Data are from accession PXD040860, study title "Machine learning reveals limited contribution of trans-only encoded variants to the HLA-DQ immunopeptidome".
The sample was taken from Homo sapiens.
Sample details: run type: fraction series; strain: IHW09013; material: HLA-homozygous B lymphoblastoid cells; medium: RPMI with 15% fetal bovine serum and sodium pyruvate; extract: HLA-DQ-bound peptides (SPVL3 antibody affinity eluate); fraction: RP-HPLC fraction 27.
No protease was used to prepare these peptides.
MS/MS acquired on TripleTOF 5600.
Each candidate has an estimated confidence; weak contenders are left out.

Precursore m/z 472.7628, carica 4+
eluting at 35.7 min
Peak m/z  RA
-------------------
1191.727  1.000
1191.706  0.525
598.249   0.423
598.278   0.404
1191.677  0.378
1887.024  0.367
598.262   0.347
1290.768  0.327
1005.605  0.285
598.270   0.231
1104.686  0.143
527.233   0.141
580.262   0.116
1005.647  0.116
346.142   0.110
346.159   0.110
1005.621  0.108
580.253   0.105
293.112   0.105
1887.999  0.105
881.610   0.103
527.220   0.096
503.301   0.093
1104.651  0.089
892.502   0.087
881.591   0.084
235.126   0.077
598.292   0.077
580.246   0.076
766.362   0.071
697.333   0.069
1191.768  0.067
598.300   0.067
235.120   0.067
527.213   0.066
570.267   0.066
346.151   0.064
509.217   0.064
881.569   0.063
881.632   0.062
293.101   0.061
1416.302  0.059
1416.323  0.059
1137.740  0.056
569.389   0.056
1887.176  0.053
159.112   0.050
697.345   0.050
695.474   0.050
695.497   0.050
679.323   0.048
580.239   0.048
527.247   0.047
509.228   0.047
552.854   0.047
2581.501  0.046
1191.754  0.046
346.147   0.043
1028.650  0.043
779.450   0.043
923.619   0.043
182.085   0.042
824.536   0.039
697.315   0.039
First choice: HPEYAVSVLLRLAKEY
Assignment confidence: 0.99
Error: -1.8 ppm
Intensity explained: 33%
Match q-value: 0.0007
Source protein: Albumin (ALB, P02769)
Precursor neutral mass: 1887.022 Da
Stretches of unproven order: H1-P2, E3-Y4, R11-E15
What each peak is: y_1 (182.085) | y_6 (779.450) | y_7 (892.502) | y_8 (1005.605) | y_8++ (503.301) | y_9 (1104.686) | y_9++ (552.854) | y_10 (1191.706) | y_11 (1290.768) | b_2 (235.120) | b_4 (527.220) | b_5 (598.262) | b_6 (697.333) | y_2-H2O (293.112) | b_3-H2O (346.151) | b_4-H2O (509.217) | b_5-H2O (580.253) | b_6-H2O (679.323) | b_7-H2O (766.362) | a_5 (570.267)